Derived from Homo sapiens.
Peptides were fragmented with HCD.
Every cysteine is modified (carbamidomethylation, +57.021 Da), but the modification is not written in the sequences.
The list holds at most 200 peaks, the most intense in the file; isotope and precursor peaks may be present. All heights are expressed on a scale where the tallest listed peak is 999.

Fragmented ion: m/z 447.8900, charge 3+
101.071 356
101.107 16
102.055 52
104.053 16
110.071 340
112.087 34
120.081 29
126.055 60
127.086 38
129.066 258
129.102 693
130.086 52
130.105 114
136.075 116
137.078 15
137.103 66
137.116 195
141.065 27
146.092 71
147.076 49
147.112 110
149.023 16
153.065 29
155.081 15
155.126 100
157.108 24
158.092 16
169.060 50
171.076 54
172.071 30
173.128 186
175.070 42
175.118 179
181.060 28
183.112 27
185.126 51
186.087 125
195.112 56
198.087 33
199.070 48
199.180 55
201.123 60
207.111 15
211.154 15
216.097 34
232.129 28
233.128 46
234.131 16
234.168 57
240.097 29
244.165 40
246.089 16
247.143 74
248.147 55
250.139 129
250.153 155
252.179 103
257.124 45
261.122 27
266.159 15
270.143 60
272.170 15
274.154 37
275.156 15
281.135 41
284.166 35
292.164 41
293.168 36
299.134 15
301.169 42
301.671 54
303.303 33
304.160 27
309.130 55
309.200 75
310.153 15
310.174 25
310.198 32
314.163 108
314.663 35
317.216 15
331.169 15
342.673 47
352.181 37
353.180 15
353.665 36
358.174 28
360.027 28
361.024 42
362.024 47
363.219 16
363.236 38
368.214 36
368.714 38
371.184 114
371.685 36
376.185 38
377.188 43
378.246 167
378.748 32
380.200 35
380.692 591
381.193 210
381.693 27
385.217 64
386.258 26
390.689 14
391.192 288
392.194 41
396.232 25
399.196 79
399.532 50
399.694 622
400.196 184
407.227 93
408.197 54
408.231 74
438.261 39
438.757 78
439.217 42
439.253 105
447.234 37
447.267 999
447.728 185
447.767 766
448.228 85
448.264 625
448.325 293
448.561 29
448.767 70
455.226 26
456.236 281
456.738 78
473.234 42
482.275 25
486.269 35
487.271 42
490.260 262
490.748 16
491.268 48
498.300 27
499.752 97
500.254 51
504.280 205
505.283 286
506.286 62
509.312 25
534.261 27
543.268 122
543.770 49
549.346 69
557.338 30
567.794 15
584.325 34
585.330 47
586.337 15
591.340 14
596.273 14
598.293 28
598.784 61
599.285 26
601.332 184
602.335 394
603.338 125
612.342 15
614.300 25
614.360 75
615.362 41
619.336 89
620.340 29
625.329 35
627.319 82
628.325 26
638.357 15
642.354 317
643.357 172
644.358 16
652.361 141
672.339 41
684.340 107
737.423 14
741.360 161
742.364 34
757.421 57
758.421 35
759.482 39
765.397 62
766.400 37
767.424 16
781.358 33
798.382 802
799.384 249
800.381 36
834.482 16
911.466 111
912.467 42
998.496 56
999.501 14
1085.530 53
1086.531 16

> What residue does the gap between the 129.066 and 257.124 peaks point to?
The gap comes to 128.058. The residue that fits is glutamine (Q), residue mass 128.059.

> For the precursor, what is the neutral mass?
The expression (m/z − 1.00728) × 3 evaluates to 1340.648 Da.

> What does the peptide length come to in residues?
Number of residues: 14.

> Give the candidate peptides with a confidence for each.
AGQSSLGGGHVSER [highly likely]

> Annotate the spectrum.
101.071 -> a2 | 102.055 -> imm E | 110.071 -> imm H | 112.087 -> imm R-NH3 | 129.066 -> b2 | 157.108 -> y1-H2O | 158.092 -> y1-NH3 | 172.071 -> int GGG | 175.118 -> y1 | 240.097 -> b3-NH3 | 257.124 -> b3 | 304.160 -> y2 | 309.130 -> int GGGH | 314.163 -> y5++ | 314.663 -> y5++ M+1 | 342.673 -> y6++ | 371.184 -> y7++ | 371.685 -> y7++ M+1 | 390.689 -> y8-H2O++ | 391.192 -> y3 | 392.194 -> y3 M+1 | 399.694 -> y8++ | 400.196 -> y8++ M+1 | 456.236 -> y9++ | 456.738 -> y9++ M+1 | 473.234 -> y4-NH3 | 490.260 -> y4 | 490.748 -> y10-H2O++ | 491.268 -> y4 M+1 | 499.752 -> y10++ | 500.254 -> y10++ M+1 | 534.261 -> y11-H2O++ | 543.268 -> y11++ | 543.770 -> y11++ M+1 | 598.293 -> y12-H2O++ | 598.784 -> y12-NH3++ | 599.285 -> y12-NH3++ M+1 | 627.319 -> y5 | 628.325 -> y5 M+1 | 684.340 -> y6 | 741.360 -> y7 | 742.364 -> y7 M+1 | 781.358 -> y8-NH3 | 798.382 -> y8 | 799.384 -> y8 M+1 | 800.381 -> y8 M+2 | 911.466 -> y9 | 912.467 -> y9 M+1 | 998.496 -> y10 | 999.501 -> y10 M+1 | 1085.530 -> y11 | 1086.531 -> y11 M+1

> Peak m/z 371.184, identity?
m/z: 371.184 | Ion: y7++ | Description: the last 7 residues (GGHVSER), charge 2+